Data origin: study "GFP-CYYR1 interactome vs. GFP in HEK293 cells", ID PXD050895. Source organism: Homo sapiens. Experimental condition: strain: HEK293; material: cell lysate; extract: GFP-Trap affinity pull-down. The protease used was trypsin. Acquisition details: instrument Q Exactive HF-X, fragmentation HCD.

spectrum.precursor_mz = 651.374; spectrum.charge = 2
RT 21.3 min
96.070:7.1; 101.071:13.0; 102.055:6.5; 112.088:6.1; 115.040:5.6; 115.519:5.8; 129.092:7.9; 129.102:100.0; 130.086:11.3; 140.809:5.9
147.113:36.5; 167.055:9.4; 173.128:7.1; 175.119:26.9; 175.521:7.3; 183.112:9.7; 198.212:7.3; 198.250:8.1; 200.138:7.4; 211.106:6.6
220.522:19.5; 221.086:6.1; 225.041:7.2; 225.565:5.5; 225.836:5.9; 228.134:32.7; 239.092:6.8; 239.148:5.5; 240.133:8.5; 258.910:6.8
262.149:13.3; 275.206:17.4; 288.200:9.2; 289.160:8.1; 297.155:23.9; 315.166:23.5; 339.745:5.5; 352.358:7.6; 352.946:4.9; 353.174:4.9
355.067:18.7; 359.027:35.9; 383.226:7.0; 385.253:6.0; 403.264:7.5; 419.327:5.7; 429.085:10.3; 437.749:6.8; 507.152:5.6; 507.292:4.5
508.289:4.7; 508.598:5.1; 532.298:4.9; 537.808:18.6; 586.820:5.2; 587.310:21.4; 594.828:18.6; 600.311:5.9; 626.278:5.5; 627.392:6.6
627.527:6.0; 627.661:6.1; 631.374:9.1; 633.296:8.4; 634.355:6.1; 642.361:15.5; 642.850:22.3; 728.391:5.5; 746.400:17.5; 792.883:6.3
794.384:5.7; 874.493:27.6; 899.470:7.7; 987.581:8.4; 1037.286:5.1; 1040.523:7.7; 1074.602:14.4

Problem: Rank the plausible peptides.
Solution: {"LNSIKDVEQKK": "99%"}

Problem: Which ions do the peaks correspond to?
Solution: 129.10 y1-H2O | 147.11 y1 | 228.13 b2 | 874.49 y7 | 297.16 b3-H2O | 315.17 b3 | 642.85 parent-NH3²⁺ | 594.83 y10²⁺ | 537.81 y9²⁺ | 746.40 y6 | 275.21 y2 | 642.36 parent-H2O²⁺ | 1074.60 y9 | 101.07 Imm-Q | 130.09 y1-NH3 | 631.37 y5 | 987.58 y8 | 899.47 b8 | 403.26 y3 | 200.14 a2 | 437.75 y7²⁺ | 211.11 b2-NH3 | 102.06 Imm-E | 385.25 y3-H2O | 728.39 y6-H2O | 532.30 y4

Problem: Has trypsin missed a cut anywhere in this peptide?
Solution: 2; cleavage was missed after K5 and K10.

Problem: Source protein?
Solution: ATP-binding cassette sub-family E member 1 (ABCE1, P61221), residues 580 to 590.

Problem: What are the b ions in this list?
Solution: b2, b3 and b8.